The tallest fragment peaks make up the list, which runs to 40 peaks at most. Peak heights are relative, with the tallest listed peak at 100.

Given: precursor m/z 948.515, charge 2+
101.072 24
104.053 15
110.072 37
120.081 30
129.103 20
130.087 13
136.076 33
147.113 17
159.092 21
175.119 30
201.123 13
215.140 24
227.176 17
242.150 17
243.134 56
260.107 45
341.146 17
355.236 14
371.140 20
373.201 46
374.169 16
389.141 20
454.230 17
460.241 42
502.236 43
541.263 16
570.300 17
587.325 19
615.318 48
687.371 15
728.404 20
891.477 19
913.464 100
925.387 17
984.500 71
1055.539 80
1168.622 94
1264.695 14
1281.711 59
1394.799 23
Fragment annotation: y(1) +K (147.11), y(4) +SPE (460.24), y(6) +NI (687.37), y(8) +PE (913.46), y(9) +A (984.50), y(10) +A (1055.54), y(11) +I (1168.62), y(12) +I (1281.71), y(13) +L (1394.80), b(2) +LE (243.13), b(4) +MQ (502.24), b(5) +L (615.32), b(6) +I (728.40), y(1)-H2O (129.10), y(1)-NH3 (130.09), a(2) (215.14), a(5) (587.33), IS internal (201.12), LI internal (227.18), QL internal (242.15), MQ internal (260.11), PEN internal (341.15), QLI internal (355.24), PENI internal (454.23), PENIS internal (541.26), Imm-Q (101.07), Imm-M (104.05)
Proposed peptide: LEMQLIIAAPENISPEK
Reliability: 0.99
Monoisotopic mass: 1895.0074 Da | Share of listed intensity explained: 75% | Cleavages seen: 10 of 16 | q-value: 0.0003 | Order not fixed by the main ion series: L1-E2, M3-Q4, P10-E11, N12-I13, S14-E16

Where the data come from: The proteins were cleaved with trypsin. Mass spectrometer used: Q Exactive.